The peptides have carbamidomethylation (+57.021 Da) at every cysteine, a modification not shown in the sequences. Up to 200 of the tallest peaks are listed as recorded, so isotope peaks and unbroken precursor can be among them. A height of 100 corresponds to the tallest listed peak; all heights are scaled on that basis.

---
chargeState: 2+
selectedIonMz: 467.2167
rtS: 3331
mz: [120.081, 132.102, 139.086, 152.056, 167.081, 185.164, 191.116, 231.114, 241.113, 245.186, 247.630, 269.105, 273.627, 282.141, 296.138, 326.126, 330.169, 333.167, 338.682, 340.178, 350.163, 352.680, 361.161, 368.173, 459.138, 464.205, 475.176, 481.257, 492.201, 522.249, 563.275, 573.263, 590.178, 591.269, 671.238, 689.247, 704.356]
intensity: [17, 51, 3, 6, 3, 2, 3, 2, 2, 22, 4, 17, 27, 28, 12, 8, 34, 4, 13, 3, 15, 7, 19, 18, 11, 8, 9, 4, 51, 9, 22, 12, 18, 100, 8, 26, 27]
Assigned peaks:
132.10	y1+
245.19	y2+
459.14	b4+
590.18	b5+
689.25	b6+
167.08	b2-H3PO4+
361.16	b4-H3PO4+
492.20	b5-H3PO4+
591.27	b6-H3PO4+
671.24	b6-H2O+
296.14	b6-H3PO4++
704.36	b7-H3PO4+
352.68	b7-H3PO4++
231.11	int MV
241.11	int HM-CO
269.11	int HM
326.13	int GHM
368.17	int HMV
481.26	int HMVI
522.25	int PGHMV
Candidate: S(ph)PGHMVIL
How sure: secure
Modified residues: phosphorylation on S1
Calculated monoisotopic mass: 932.4191 Da
Error: -0.3 ppm
Intensity explained: 66%
Bond coverage: 4 of 7
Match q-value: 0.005
From protein: SAFB-like transcription modulator (SLTM, Q9NWH9)
Location: 553-560
Protein's organism: Homo sapiens
Order taken from the database: S1-H4

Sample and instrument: Sampled organism(s): Homo sapiens. Sample details: material: cancer cell line. Proteins were cut into peptides with trypsin. Instrument | Q Exactive Plus.